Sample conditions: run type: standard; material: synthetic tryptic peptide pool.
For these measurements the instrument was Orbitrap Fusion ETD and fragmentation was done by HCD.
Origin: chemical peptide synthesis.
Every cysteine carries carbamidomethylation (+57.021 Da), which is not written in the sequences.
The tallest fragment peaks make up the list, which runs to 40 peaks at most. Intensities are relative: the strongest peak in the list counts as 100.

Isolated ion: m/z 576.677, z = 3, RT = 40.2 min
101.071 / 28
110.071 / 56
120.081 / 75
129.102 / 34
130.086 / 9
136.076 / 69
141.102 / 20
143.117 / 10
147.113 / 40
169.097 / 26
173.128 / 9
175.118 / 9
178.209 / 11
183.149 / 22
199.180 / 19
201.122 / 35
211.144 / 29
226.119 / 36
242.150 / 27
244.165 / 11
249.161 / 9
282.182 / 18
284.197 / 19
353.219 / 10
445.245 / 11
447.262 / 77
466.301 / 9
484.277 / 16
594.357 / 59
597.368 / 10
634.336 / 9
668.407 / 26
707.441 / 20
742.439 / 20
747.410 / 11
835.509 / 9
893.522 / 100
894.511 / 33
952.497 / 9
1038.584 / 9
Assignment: APLALQLQPQASLHLK [99%]
Modifications: none | Chemical formula: C79H134N22O21 | Matched intensity: 71% | Peptide ends: one end was not made by the enzyme | Order not fixed by the main ion series: A1-P2, P9-Q10, S12-L15
Interpreted peaks: immonium Q = 101.07, immonium H = 110.07, y1-H2O = 129.10, y1-NH3 = 130.09, a2 = 141.10, y1 = 147.11, b2 = 169.10, int SL-CO = 173.13, int PL-CO = 183.15, int SL = 201.12, int PL = 211.14, int QP = 226.12, int LQ = 242.15, b3 = 282.18, b4 = 353.22, y8++ = 447.26, b5 = 466.30, b6 = 594.36, y5 = 597.37, int PQASLH = 634.34, y6 = 668.41, b7 = 707.44, b8 = 835.51, y8 = 893.52, y8 iso1 = 894.51